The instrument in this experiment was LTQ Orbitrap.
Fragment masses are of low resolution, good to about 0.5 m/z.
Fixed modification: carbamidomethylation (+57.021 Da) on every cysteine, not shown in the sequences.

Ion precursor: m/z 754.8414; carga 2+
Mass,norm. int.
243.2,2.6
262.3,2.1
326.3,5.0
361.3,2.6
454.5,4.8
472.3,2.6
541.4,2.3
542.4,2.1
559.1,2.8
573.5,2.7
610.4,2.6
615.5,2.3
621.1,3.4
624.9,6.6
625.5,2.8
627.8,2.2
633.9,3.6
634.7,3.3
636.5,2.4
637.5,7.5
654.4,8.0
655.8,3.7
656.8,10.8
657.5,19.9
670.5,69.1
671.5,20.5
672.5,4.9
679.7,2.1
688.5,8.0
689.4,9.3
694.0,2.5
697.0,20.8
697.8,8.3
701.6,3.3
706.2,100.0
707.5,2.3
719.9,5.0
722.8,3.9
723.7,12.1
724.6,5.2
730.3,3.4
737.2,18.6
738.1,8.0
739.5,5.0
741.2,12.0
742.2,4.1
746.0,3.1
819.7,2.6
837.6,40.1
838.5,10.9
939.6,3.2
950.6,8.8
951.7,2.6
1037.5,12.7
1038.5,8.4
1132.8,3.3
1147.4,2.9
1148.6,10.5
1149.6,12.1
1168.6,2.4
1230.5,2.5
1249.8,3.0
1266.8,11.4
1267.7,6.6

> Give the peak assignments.
243.2 [b2], 262.3 [y2], 326.3 [b3-H2O], 361.3 [y3], 454.5 [b4-H2O], 472.3 [b4], 541.4 [b5-H2O], 573.5 [y5], 633.9 [y11++], 654.4 [b6-H2O], 670.5 [y6], 671.5 [y6 iso1], 706.2 [precursor-H3PO4++], 739.5 [y7-H3PO4], 746.0 [precursor-H2O++], 837.6 [y7], 939.6 [y9-H3PO4], 950.6 [y8], 951.7 [y8 iso1], 1037.5 [y9], 1038.5 [y9 iso1], 1148.6 [b10], 1149.6 [b11-H3PO4], 1168.6 [y11-H3PO4], 1249.8 [y11-NH3], 1266.8 [y11], 1267.7 [y11 iso1]

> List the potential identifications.
NQTQSLS[+79.9663]PPDVSR
ID confidence: 99%

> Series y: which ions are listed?
y2, y3, y5, y6, y7, y8, y9 and y11.

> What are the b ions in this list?
b2, b4 and b10.

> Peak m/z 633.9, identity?
The annotation at m/z 633.9 is y11++, which stands for the last 11 residues (TQSLSPPDVSR), charge 2+.